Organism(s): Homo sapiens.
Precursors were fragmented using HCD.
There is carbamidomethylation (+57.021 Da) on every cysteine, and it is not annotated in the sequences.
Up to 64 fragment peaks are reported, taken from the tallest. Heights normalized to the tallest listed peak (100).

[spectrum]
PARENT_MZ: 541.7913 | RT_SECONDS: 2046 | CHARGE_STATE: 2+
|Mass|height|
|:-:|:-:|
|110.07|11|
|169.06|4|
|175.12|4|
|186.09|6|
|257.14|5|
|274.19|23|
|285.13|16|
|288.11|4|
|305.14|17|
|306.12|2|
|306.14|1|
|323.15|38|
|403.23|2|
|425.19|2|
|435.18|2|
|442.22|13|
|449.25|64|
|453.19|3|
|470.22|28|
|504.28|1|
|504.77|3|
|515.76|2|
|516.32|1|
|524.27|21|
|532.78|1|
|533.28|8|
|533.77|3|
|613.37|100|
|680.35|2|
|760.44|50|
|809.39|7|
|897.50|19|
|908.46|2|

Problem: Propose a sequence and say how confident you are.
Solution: GQHFPIEVR (very high, 99%)

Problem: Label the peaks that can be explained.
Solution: {"y1": 175.12, "y2": 274.19, "y3": 403.23, "y4": 516.32, "y5": 613.37, "y6": 760.44, "y7": 897.50, "y7^2": 449.25, "b2": 186.09, "b3": 323.15, "b4": 470.22, "b6": 680.35, "b7": 809.39, "b8": 908.46, "y8-H2O^2": 504.28, "y8-NH3^2": 504.77, "b2-NH3": 169.06, "b3-H2O": 305.14, "b3-NH3": 306.12, "b4-NH3": 453.19, "a4": 442.22, "p-H2O^2": 532.78, "p-NH3^2": 533.28, "int(HF-CO)": 257.14, "int(HF)": 285.13, "imm H": 110.07}

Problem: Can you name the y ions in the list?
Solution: y1, y2, y3, y4, y5, y6 and y7.

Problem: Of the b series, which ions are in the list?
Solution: b2, b3, b4, b6, b7 and b8.

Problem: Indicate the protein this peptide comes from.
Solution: Signal transducer and activator of transcription 5A (STAT5A, P42229), residues 23 to 31; the same sequence is also encoded elsewhere (other genes: 1).